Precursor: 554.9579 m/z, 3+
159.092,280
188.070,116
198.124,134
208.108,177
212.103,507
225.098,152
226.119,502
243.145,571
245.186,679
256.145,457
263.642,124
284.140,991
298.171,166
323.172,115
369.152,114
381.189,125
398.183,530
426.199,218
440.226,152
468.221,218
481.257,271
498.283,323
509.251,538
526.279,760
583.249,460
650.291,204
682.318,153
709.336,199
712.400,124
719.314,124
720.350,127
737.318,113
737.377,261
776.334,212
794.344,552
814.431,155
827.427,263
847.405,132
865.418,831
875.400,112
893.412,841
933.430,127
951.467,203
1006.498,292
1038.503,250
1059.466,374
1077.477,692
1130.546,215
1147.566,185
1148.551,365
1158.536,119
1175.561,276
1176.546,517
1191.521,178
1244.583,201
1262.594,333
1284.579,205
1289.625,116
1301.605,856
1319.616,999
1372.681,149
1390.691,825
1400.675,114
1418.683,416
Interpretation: KNPWPNVDSHSGVLL
Confidence: confident
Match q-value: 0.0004 | Protein: Probable citrate synthase, mitochondrial (cts-1, P34575) | Position in protein: 397-411 | Taxon: Caenorhabditis elegans
Annotation:
159.092,280 [imm W]
188.070,116 [?]
198.124,134 [?]
208.108,177 [?]
212.103,507 [?]
225.098,152 [?]
226.119,502 [b2-17]
243.145,571 [b2]
245.186,679 [y2]
256.145,457 [?]
263.642,124 [b4^2+]
284.140,991 [?]
298.171,166 [?]
323.172,115 [b3-17]
369.152,114 [internal-SHSG]
381.189,125 [internal-HSGV]
398.183,530 [internal-NPW]
426.199,218 [internal-PNVD]
440.226,152 [?]
468.221,218 [?]
481.257,271 [?]
498.283,323 [a4]
509.251,538 [b4-17]
526.279,760 [b4]
583.249,460 [?]
650.291,204 [internal-PNVDSH]
682.318,153 [?]
709.336,199 [internal-PWPNVD]
712.400,124 [y7]
719.314,124 [?]
720.350,127 [b6-17]
737.318,113 [?]
737.377,261 [b6]
776.334,212 [?]
794.344,552 [?]
814.431,155 [?]
827.427,263 [y8]
847.405,132 [?]
865.418,831 [?]
875.400,112 [?]
893.412,841 [?]
933.430,127 [?]
951.467,203 [b8]
1006.498,292 [?]
1038.503,250 [b9]
1059.466,374 [?]
1077.477,692 [?]
1130.546,215 [?]
1147.566,185 [a10]
1148.551,365 [?]
1158.536,119 [b10-17]
1175.561,276 [b10]
1176.546,517 [?]
1191.521,178 [?]
1244.583,201 [b11-18]
1262.594,333 [b11]
1284.579,205 [?]
1289.625,116 [?]
1301.605,856 [b12-18]
1319.616,999 [b12]
1372.681,149 [?]
1390.691,825 [a13]
1400.675,114 [b13-18]
1418.683,416 [b13]

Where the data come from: Derived from Caenorhabditis elegans. Meiotic nuclei isolated from young adults; anti-HA immunoprecipitation of SYP-4::HA, SDS-PAGE, in-gel trypsin or chymotrypsin digestion; nanoLC C18 (HSS T3) coupled to Orbitrap Fusion Lumos, positive mode, data-dependent MS/MS; Mascot search with phospho (STY). Sample details: strain: syp-4::ha(ie29); gfp::cosa-1(meIs8); genotype: HA-tagged SYP-4, GFP-tagged COSA-1; material: meiotic nuclei from germline; time: young adult (48 hours after L1); medium: peptone-enriched nematode growth medium with E. coli OP50; treatment: bait: anti-HA antibody (SYP-4::HA); extract: anti-HA immunoprecipitation, in-gel digestion. The enzyme used for digestion was chymotrypsin.